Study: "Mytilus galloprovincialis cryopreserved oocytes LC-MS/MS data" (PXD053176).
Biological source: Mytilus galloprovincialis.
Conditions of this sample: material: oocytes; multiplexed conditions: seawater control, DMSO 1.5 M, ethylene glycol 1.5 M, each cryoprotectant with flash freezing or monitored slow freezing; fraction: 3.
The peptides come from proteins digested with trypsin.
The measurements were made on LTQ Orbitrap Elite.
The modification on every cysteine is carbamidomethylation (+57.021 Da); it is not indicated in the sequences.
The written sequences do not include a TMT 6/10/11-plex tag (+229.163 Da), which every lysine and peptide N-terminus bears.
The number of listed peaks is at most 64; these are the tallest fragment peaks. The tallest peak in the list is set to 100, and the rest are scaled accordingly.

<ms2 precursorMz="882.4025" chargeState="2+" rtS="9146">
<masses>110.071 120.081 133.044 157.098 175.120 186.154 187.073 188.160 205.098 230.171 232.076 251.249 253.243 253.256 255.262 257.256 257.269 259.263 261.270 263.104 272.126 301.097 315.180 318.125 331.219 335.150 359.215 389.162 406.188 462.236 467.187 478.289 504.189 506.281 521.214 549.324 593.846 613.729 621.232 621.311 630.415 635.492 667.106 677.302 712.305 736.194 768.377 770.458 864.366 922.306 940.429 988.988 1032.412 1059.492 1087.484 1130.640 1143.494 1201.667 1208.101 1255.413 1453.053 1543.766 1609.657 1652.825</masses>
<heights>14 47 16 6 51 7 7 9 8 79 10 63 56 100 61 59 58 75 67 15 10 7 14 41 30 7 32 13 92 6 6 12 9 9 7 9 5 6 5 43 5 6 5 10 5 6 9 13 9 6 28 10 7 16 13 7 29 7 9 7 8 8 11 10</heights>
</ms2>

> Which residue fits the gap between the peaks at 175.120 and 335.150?
The separation is 160.030, consistent with cysteine (C) with carbamidomethylation at residue mass 160.031.

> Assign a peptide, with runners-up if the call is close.
EFDFDGFGVDACR
Est. probability: 99%

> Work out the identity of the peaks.
175.120 [y1]; 335.150 [y2]; 406.188 [y3]; 521.214 [y4]; 677.302 [y6]; 1143.494 [y10]; 359.215 [b1]; 506.281 [b2]; 621.311 [b3]; 768.377 [b4]; 940.429 [b6]; 1087.484 [b7]; 318.125 [y2-NH3]; 389.162 [y3-NH3]; 504.189 [y4-NH3]; 864.366 [y8-NH3]; 331.219 [a1]; 478.289 [a2]; 272.126 [int GVD]; 120.081 [immonium F]; 133.044 [immonium C(cam)]; 230.171 [intact tag]